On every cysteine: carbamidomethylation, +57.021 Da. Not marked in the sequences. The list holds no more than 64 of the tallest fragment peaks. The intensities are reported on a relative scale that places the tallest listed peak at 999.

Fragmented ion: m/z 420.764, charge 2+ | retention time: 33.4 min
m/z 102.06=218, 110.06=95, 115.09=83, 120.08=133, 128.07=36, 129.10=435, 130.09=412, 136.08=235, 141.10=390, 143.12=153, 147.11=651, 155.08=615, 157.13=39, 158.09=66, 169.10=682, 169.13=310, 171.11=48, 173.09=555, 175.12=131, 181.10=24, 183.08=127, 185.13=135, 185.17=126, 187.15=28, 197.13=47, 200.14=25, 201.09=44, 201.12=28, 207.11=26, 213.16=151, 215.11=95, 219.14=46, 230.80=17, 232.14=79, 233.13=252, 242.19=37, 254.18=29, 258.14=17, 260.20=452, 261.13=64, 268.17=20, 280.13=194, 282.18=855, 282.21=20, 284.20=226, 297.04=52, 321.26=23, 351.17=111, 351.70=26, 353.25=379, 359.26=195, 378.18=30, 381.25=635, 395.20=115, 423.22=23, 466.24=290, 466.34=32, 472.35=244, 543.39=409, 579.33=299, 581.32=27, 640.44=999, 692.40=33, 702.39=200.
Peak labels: y1 +K 147.11, y2 +I 260.20, y3 +V 359.26, y4 +L 472.35, y5 +A 543.39, y6 +P 640.44, b2 +EA 201.09, y1-H2O 129.10, y1-NH3 130.09, y2-H2O 242.19, b2-H2O 183.08, b3-H2O 280.13, b4-H2O 351.17, a1 102.06, a2 173.09, internal PAL 282.18, internal ALV 284.20, internal PALV 381.25
Rank 1: EAPALVIK - near certain, 99%
Mods: none; Formula: C39H69N9O11; Bonds covered: 6 of 7; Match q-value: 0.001; From protein: Large ribosomal subunit protein uL10 (rplJ, S5ZK46); Residues: 106-113; Precursor neutral mass: 839.513 Da

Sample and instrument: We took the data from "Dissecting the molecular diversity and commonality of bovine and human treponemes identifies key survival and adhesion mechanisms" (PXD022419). Sample details: organism: Treponema pedis; material: cell pellet. The enzyme used for digestion was trypsin. Instrument of acquisition: Q Exactive.